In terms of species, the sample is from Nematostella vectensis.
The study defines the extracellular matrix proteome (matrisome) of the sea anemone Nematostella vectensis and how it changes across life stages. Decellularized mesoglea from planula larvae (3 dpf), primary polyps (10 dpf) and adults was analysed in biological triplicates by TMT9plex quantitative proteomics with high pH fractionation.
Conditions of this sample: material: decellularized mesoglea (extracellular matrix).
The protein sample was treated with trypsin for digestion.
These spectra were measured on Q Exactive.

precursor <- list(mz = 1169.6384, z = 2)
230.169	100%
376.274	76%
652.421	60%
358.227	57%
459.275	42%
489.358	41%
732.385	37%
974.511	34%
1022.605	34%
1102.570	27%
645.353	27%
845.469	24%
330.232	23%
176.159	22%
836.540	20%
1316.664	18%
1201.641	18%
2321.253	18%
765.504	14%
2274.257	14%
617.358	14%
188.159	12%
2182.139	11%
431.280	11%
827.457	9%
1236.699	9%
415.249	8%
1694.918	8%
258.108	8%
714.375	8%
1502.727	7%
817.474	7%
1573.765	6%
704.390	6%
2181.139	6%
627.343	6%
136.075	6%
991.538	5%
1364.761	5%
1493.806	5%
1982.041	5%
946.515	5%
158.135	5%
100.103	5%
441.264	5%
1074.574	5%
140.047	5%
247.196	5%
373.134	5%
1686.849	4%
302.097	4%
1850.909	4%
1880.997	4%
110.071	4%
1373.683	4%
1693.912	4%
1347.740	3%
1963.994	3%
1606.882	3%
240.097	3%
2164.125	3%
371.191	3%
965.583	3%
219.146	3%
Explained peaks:
whole tag 230.169
y1 376.274
y3 652.421
b1 358.227
b2 459.275
y2 489.358
b4 732.385
b6 974.511
y7 1022.605
b7 1102.570
b3 645.353
b5 845.469
a1 330.232
y5 836.540
b9 1316.664
b8 1201.641
y4 765.504
a3 617.358
a2 431.280
b5-H2O 827.457
y9 1236.699
int. EQ 258.108
b4-H2O 714.375
b11 1502.727
a5 817.474
b12 1573.765
a4 704.390
b3-H2O 627.343
Y immonium 136.075
y10 1364.761
y11 1493.806
a6 946.515
b2-H2O 441.264
a7 1074.574
int. DGEA 373.134
b13 1686.849
int. DGE 302.097
b10 1373.683
y13 1693.912
y10-NH3 1347.740
y12 1606.882
int. EQ-H2O 240.097
int. LEQ 371.191
y6 965.583
Peptide: (tmt)-QTWSLEQVDGEAIYLK(tmt)
Reliability: confident, 99%
Modifications: a TMT 6/10/11-plex tag on the N-terminus and a TMT 6/10/11-plex tag on K16
Elemental formula: C101[13C]8H170N22[15N]2O32
Calculated monoisotopic mass: 2337.2622 Da
Precursor error: +0.0 ppm
Explained intensity: 84%
Cleavages seen: 15 of 15
Protein's organism: Nematostella vectensis
Precursor neutral mass: 2337.262 Da